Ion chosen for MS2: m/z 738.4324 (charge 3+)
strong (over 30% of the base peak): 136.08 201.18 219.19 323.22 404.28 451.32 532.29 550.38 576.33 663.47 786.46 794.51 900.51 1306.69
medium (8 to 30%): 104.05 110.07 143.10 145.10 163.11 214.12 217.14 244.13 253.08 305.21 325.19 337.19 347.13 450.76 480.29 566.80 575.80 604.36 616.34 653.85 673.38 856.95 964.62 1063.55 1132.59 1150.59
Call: [+304.2054]-VGDPINYSVGIMLVK[+304.2054] (0.99)
Elemental formula: C87[13C]14H169N23[15N]2O27S; Calculated mass: 2212.2751 Da; Mass error: +0.1 ppm; Explained intensity: 59%; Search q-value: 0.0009; Protein match: Spermatogonial stem-cell renewal factor (C7M84_019389, A0A3R7P724); Position in protein: 773-787; Neutral mass: 2212.275 Da
Peak assignments:
104.05	immonium M
136.08	immonium Y
244.13	int(SVG)
305.21	cleaved tag
325.19	int(PIN)
404.28	b1
451.32	y1
550.38	y2
576.33	b3
663.47	y3
673.38	b4
786.46	b5
794.51	y4
900.51	b6
964.62	y6
1132.59	b8-H2O
1150.59	b8
1306.69	b10

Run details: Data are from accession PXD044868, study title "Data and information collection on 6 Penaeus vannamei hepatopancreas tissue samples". Organism: Penaeus vannamei. Sample conditions: material: hepatopancreas; treatment: white spot syndrome virus infection; time: 12 h post infection. Proteolysis was carried out with trypsin. Data acquired on Q Exactive HF.